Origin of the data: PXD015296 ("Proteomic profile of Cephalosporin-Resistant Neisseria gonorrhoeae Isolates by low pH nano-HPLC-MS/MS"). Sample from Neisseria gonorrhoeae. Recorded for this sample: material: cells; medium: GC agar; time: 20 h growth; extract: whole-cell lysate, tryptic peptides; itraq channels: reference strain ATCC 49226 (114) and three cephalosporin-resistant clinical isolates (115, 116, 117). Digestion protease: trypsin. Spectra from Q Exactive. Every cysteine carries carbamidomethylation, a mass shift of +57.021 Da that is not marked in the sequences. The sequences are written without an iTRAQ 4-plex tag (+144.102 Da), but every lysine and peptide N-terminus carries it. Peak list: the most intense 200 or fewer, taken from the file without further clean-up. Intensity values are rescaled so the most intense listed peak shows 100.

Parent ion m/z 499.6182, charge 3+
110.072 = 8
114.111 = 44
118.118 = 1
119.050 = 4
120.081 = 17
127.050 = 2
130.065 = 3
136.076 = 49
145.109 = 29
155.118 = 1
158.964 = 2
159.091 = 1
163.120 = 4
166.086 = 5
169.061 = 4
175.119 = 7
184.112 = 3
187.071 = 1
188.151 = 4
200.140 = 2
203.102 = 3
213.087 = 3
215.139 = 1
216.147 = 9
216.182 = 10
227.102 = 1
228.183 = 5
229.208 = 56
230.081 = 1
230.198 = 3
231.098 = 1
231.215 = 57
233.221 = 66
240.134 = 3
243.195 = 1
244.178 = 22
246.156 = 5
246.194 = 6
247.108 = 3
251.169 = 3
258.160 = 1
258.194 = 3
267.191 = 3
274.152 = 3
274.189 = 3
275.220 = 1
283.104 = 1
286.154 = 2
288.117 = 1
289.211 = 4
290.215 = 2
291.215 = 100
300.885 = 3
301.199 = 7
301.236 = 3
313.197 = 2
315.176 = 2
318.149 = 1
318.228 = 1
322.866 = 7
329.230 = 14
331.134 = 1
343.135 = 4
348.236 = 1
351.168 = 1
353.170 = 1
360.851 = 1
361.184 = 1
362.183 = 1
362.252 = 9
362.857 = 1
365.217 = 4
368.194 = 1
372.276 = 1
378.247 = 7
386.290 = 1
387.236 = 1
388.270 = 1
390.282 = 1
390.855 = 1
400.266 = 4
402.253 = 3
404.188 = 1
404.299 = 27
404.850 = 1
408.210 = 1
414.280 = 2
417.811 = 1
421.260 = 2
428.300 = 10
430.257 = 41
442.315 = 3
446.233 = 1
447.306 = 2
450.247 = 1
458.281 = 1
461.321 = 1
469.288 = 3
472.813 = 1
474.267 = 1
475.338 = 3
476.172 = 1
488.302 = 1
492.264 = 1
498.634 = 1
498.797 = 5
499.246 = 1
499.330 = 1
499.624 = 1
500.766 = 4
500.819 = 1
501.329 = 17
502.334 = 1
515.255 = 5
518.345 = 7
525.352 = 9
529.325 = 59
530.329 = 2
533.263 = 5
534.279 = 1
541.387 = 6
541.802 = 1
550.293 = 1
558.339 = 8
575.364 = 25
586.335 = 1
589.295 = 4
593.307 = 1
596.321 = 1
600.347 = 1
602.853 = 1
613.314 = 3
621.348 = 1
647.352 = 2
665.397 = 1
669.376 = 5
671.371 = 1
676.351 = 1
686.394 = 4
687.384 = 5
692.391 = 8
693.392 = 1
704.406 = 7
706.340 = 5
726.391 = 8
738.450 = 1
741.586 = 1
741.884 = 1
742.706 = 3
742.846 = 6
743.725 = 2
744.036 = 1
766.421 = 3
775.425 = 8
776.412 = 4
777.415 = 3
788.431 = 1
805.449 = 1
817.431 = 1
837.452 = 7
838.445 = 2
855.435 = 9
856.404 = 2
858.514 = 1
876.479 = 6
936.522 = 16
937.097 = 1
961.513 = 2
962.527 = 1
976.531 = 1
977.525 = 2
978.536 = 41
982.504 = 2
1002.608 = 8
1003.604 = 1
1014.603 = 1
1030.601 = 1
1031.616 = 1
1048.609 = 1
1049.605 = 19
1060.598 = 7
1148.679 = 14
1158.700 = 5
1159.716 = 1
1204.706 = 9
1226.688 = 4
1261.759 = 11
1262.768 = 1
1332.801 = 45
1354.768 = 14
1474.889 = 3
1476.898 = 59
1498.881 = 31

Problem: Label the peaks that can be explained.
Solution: {"114.11": "reporter", "136.08": "imm(Y)", "145.11": "intact tag", "159.09": "imm(W)", "216.18": "a1", "244.18": "b1", "274.19": "y1-NH3", "288.12": "int TEG", "291.22": "y1", "386.29": "y2-H2O", "404.30": "y2", "430.26": "b2", "501.33": "a3", "502.33": "a3 iso1", "518.35": "y3", "529.33": "b3", "530.33": "b3 iso1", "558.34": "y4-NH3", "575.36": "y4", "686.39": "y5-H2O", "687.38": "y5-NH3", "692.39": "b4", "693.39": "b4 iso1", "704.41": "y5", "775.43": "b5-H2O", "788.43": "y6-NH3", "805.45": "y6"}

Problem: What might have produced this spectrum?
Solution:
  VWVYTEGNIK | 99%

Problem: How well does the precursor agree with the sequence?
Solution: The calculated m/z is 499.6166, so the error is +3.3 ppm.

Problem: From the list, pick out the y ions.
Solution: y1, y2, y3, y4, y5 and y6.